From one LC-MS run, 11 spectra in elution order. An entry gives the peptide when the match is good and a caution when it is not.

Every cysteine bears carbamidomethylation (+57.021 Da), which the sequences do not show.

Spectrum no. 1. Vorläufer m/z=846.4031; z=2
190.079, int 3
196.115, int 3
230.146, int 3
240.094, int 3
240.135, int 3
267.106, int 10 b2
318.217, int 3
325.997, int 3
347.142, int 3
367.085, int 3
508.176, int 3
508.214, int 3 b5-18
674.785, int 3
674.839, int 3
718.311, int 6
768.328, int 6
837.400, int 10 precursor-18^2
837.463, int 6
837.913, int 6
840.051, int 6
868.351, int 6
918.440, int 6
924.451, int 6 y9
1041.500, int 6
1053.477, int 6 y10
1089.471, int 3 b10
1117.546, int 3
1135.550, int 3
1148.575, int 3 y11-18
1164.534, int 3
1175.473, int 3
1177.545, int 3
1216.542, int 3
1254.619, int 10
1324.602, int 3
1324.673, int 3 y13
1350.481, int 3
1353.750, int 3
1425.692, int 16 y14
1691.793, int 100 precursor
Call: HETASIESFSSGVANR
Posterior probability: 0.90
Mods: none; Cleavages seen: 5 of 15; Observed mass: 1690.792 Da

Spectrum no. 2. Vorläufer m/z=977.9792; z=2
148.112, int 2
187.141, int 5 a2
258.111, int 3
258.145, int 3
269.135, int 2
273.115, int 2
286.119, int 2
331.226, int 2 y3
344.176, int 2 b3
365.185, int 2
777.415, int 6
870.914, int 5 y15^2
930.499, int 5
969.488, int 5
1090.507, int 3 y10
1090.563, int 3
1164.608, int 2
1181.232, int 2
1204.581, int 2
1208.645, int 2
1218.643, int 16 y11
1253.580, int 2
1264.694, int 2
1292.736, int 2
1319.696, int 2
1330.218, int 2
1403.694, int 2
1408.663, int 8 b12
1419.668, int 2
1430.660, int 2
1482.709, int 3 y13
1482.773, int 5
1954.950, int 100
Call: TIEEYTKLDAEDESLAK
Posterior probability: 0.90
Mods: none; Cleavages seen: 7 of 16; Observed mass: 1953.944 Da

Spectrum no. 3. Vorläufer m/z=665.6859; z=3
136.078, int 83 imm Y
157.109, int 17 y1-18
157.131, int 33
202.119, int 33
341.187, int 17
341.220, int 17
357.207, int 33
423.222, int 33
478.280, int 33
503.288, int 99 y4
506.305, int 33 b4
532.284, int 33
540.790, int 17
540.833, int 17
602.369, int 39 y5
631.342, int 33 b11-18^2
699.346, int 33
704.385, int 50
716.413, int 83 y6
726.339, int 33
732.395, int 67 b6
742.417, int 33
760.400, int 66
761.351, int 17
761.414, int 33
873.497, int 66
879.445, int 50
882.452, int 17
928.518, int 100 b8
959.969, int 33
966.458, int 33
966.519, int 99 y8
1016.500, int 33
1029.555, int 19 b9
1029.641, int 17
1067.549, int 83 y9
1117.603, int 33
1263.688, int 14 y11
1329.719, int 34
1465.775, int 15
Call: KLTYPEPVTSYNVSQLR
Posterior probability: 0.90
Mods: none; Cleavages seen: 7 of 16; Observed mass: 1994.036 Da

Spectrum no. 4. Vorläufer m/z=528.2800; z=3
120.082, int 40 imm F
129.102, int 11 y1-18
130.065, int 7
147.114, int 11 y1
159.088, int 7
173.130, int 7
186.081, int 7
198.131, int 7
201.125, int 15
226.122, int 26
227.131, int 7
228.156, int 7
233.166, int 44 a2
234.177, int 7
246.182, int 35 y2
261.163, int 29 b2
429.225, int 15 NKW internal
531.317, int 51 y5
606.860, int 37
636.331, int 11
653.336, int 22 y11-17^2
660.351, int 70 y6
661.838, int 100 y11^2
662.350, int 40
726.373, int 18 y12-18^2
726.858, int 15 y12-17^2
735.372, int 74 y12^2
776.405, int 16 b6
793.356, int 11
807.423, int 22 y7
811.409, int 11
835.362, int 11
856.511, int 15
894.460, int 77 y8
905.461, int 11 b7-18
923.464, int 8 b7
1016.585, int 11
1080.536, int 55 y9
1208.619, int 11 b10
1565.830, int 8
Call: LFNKWSFEGVEVK
Posterior probability: 0.99
Mods: none; Cleavages seen: 10 of 12; Observed mass: 1581.818 Da

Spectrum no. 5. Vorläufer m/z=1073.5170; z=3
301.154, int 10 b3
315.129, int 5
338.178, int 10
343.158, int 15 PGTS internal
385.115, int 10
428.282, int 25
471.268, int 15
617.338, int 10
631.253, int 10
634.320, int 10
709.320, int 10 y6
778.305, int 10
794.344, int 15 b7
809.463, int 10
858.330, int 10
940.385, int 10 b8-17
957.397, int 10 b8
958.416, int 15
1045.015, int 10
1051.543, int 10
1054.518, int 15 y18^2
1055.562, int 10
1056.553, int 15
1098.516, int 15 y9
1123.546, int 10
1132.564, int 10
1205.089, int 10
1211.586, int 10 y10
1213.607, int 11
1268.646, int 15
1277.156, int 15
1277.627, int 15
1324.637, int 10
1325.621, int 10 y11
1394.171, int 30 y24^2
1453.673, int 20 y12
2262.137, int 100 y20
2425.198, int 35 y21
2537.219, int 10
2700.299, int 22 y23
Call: VSNMSFQYPGTSKPQIQNINFQCSLSSR
Posterior probability: 0.90
Mods: only the fixed ones; Cleavages seen: 11 of 27; Observed mass: 3217.529 Da

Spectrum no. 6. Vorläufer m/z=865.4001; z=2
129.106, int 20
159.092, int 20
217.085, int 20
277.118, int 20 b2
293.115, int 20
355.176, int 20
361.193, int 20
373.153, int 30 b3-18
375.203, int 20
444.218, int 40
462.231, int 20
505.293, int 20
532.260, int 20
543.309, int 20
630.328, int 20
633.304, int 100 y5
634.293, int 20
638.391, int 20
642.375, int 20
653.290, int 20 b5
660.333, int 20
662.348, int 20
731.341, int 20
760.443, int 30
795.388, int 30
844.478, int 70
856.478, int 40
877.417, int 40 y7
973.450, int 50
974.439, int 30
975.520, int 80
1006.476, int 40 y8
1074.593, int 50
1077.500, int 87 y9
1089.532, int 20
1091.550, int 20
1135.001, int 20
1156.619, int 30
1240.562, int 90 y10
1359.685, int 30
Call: EFNVYAEMLPCTQK
Posterior probability: 0.90
Mods: only the fixed ones; Cleavages seen: 6 of 13; Observed mass: 1728.786 Da

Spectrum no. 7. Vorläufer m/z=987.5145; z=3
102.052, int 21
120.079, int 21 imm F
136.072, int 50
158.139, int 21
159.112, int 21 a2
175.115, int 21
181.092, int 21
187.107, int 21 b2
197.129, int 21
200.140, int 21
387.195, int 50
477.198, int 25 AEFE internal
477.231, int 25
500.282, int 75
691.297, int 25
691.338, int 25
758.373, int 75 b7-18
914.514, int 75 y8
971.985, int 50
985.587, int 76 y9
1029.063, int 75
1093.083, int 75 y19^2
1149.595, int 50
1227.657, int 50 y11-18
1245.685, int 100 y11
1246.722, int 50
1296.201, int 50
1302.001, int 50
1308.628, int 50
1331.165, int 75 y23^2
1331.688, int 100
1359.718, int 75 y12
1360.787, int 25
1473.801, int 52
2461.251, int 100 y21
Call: SVLAEFEELNVEQINPYAPNLKTDVK
Posterior probability: 0.90
Mods: none; Cleavages seen: 8 of 25; Observed mass: 2959.522 Da

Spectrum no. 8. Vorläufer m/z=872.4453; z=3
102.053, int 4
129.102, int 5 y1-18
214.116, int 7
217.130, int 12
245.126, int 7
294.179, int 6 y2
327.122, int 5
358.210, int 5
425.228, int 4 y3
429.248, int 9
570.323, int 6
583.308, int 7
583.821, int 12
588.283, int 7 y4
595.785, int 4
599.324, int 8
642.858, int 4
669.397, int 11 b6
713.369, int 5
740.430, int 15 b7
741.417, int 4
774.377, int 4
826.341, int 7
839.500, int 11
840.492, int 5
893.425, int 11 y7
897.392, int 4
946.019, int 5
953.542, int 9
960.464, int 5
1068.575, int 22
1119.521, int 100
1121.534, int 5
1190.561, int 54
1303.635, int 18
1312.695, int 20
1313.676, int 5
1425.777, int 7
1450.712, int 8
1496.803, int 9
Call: KDVNVIAINDPFIAPDYAAYMFK
Posterior probability: 0.90
Mods: none; Cleavages seen: 6 of 22; Observed mass: 2614.314 Da

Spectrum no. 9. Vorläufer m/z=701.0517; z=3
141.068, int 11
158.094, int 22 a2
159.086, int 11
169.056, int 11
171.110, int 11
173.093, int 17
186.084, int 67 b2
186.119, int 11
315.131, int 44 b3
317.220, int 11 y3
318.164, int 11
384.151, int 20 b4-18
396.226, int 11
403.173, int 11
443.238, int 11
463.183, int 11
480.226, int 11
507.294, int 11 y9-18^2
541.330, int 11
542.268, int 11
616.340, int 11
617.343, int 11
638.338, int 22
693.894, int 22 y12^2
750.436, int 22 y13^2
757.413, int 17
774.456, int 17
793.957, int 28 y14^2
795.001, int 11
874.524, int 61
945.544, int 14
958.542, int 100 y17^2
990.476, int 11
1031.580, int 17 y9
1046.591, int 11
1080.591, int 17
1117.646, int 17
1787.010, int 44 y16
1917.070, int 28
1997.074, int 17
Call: NAESLSILEIEQEISKLGK
Posterior probability: 0.90
Mods: none; Cleavages seen: 7 of 18; Observed mass: 2100.133 Da

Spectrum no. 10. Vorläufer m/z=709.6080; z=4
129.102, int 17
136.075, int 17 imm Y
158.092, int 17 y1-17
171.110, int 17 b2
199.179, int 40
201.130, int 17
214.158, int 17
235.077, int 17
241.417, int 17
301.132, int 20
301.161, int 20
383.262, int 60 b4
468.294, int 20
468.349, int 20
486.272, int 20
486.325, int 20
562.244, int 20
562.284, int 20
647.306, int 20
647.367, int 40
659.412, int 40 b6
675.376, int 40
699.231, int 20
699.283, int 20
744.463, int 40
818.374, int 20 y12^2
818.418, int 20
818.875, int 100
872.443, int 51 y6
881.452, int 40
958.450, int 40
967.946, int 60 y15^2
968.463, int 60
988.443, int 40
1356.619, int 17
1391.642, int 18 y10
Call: LGVLIYEIGELEDQYIDKYDQYR
Posterior probability: 0.90
Mods: none; Cleavages seen: 7 of 22; Observed mass: 2834.403 Da

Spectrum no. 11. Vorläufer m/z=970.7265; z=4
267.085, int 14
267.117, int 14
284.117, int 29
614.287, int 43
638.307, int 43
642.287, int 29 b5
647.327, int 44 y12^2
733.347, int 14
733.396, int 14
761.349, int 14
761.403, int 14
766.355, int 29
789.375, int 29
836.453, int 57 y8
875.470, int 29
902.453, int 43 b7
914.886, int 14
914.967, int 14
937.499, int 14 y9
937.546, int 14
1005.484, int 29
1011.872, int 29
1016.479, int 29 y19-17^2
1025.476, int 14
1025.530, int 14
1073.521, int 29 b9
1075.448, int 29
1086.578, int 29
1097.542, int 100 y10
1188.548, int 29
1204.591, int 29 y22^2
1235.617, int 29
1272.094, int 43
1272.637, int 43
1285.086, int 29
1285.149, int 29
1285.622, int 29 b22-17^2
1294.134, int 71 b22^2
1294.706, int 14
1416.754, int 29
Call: IDFHEFIGNNWVVLFSHPADFTPVCTTELGAFAK
Posterior probability: 0.60
Could also be: something else 0.40
Observed mass: 3878.877 Da

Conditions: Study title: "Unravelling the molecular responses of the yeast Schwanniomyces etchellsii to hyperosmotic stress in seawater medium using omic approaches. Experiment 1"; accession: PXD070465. Recorded for this sample: organism: Schwanniomyces etchellsii; strain: CECT 11406; material: yeast cells. The digest was prepared with trypsin. The spectra were recorded on TripleTOF 6600+.